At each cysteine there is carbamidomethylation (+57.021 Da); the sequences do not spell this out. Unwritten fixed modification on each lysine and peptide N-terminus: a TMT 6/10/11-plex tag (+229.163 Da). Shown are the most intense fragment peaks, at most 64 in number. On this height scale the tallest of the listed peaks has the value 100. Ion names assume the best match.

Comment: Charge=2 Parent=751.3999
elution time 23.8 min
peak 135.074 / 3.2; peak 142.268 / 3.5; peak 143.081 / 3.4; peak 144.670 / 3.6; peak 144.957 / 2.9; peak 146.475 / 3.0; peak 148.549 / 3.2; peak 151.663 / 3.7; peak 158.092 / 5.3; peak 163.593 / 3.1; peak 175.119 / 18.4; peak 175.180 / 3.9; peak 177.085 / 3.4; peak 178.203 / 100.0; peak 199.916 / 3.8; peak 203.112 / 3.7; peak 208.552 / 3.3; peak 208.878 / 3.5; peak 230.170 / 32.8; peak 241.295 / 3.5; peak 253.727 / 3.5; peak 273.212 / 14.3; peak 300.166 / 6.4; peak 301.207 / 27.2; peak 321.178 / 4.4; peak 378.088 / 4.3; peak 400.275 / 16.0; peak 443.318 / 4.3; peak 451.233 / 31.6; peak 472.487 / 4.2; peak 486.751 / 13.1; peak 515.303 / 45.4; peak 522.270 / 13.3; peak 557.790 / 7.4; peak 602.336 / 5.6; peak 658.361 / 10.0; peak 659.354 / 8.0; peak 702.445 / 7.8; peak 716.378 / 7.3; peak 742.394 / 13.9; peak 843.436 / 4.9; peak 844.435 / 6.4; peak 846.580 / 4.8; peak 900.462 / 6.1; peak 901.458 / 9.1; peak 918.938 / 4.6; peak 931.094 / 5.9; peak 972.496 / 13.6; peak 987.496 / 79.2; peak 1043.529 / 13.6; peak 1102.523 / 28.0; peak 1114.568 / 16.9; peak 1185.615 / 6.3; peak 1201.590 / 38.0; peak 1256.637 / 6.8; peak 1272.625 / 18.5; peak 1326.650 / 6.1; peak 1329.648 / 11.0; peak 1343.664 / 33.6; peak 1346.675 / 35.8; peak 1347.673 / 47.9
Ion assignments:
175.119,y1
658.361,y8
843.436,y10
900.462,y11
987.496,y12
1102.523,y13
1201.590,y14
301.207,b1
400.275,b2
515.303,b3
602.336,b4
659.354,b5
716.378,b6
844.435,b7
901.458,b8
972.496,b9
1043.529,b10
1114.568,b11
1185.615,b12
1256.637,b13
158.092,y1-NH3
300.166,y3-NH3
273.212,a1
742.394,precursor-H2O^2
143.081,int. AA
230.170,intact tag
Shortlist:
1. AVDSGGQGAAAAAAR (99%)
Modified residues: only the fixed ones
Monoisotopic mass: 1500.7848 Da
Error: +0.3 ppm
Intensity explained: 52%
Bond coverage: 14 of 14
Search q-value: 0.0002
Organism: Mus musculus
Precursor neutral mass: 1500.785 Da
Residues the ladder does not order: none

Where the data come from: The sample originates from Mus musculus. The sample: run type: fraction series; material: liver; genotype: Hlcs floxed; time: 24 h fasted; tmt mix: eGFP-injected control and iCre-injected Hlcs liver knockout; fraction: 5. Enzymatic digestion was performed using trypsin. How were the spectra acquired? On Orbitrap Fusion Lumos, using HCD.